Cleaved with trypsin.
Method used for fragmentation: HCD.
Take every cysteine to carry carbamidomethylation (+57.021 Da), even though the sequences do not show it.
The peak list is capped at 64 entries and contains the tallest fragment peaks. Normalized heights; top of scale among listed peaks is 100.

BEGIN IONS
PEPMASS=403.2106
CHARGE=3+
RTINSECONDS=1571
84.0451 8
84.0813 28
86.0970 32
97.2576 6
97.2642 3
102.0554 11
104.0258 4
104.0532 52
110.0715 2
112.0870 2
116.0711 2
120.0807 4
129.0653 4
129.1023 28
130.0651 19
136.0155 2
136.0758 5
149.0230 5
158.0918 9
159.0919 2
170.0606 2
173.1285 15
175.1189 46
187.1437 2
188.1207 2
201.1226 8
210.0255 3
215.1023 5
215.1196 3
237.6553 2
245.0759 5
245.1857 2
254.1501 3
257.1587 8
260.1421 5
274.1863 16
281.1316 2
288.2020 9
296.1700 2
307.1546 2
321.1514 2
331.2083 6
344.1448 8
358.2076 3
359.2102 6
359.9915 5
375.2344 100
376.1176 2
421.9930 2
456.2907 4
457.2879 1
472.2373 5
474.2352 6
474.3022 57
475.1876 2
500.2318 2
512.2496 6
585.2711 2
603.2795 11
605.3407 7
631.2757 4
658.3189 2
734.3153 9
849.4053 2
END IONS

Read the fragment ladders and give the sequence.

Precursor m/z 403.2106 at 3+ works out to 1206.610 Da neutral mass.

Start at 19.018 (water plus a proton) and follow the y series from the C-terminus:
y1 175.1189: +156.1011 = R
y2 274.1863: +99.0674 = V
y3 375.2344: +101.0481 = T
y4 474.3022: +99.0678 = V
y5 605.3407: +131.0385 = M
y7 849.4053: +244.0646 = possibly D + E
Whole peptide (MH+) minus the last y ion: 358.21 = an open gap

b ladder, read from the N-terminal end, beginning with a proton (1.007):
b2 260.1421: +259.1348 = possibly K + M
b3 359.2102: +99.0681 = V
b4 474.2352: +115.0250 = D
b5 603.2795: +129.0443 = E
b6 734.3153: +131.0358 = M

So far the sequence reads {259.1348}VDEMVTVR, with masses in place of the unread parts.

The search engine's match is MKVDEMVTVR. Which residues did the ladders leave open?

259.1348 Da is MK, whose residues add up to 259.135.
Its calculated mass is 1206.610 Da, and the precursor gives 1206.610.

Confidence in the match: high
Peak labels:
| m/z | ion |
|---|---|
| 375.2344 | y3 |
| 474.3022 | y4 |
| 104.0532 | immonium M |
| 175.1189 | y1 |
| 84.0813 | immonium K-NH3 |
| 274.1863 | y2 |
| 173.1285 | int VT-CO |
| 603.2795 | b5 |
| 102.0554 | immonium E |
| 158.0918 | y1-NH3 |
| 734.3153 | b6 |
| 201.1226 | int VT |
| 344.1448 | int VDE |
| 84.0451 | immonium E-H2O |
| 257.1587 | y2-NH3 |
| 605.3407 | y5 |
| 359.2102 | b3 |
| 474.2352 | b4 |
| 215.1023 | int VD |
| 260.1421 | b2 |
| 472.2373 | int KVDE |
| 245.0759 | int DE |
| 456.2907 | y4-H2O |
| 358.2076 | y3-NH3 |
| 475.1876 | int VDEM |
| 849.4053 | y7 |
| 188.1207 | y3(2+) |
| 112.0870 | immonium R-NH3 |
| 376.1176 | int DEM |
| 585.2711 | b5-H2O |
| 237.6553 | y4(2+) |